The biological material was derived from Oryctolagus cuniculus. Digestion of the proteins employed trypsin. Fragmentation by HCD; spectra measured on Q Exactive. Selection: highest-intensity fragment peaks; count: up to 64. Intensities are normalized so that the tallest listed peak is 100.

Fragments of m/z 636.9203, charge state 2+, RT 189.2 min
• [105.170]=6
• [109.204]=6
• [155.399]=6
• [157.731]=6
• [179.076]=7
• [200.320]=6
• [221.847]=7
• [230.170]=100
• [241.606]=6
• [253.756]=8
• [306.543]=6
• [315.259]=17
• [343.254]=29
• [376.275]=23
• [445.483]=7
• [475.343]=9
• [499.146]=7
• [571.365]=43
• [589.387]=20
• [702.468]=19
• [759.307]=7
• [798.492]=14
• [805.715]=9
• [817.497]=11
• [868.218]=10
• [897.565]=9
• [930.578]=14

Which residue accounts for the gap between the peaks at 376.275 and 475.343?
Taking the difference yields 99.068, in agreement with valine (V), residue mass 99.068.

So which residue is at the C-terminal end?
Lysine, i.e. K.

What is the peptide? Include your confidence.
[TMT6plex]-ILDINVK[TMT6plex]
Est. probability: 99%
Not ruled out: none

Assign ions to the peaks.
mz,ion
376.28,y1
475.34,y2
589.39,y3
702.47,y4
817.50,y5
930.58,y6
343.25,b1
571.37,b3
798.49,b5
897.57,b6
315.26,a1
230.17,whole tag